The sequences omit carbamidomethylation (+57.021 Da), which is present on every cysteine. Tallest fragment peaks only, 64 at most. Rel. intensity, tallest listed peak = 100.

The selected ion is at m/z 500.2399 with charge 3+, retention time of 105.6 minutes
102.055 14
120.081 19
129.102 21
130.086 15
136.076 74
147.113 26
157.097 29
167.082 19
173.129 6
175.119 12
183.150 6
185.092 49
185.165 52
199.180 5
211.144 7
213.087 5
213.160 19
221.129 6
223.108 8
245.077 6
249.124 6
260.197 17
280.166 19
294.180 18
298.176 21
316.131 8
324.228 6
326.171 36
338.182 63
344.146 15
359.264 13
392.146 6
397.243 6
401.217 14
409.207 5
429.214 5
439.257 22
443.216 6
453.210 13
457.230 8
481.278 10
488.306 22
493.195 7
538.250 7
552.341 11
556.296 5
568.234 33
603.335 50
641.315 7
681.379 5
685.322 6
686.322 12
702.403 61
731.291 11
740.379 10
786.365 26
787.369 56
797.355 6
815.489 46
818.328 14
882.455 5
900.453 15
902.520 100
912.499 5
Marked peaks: 175.12 is y1; 338.18 is y2; 453.21 is y3; 568.23 is y4; 731.29 is y5; 818.33 is y6; 213.09 is b2; 326.17 is b3; 439.26 is b4; 552.34 is b5; 681.38 is b6; 185.09 is a2; 298.18 is a3; 324.23 is internal-PII; 102.06 is imm. E; 136.08 is imm. Y
Top hit: DPIIIESYDDYR, almost certain
Modified residues: none
Formula: C67H99N15O24
Theoretical neutral mass: 1497.6987 Da
Matched intensity: 31%
From protein: Cytochrome c oxidase subunit 4, mitochondrial (COX4, P04037)
Location: 96-107
Order not shown by the fragments: D1-P2

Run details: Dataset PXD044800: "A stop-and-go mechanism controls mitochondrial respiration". Sample source (organism): Saccharomyces cerevisiae. Recorded for this sample: material: mitochondria. The digest was prepared with trypsin. Which instrument? Orbitrap Exploris 480.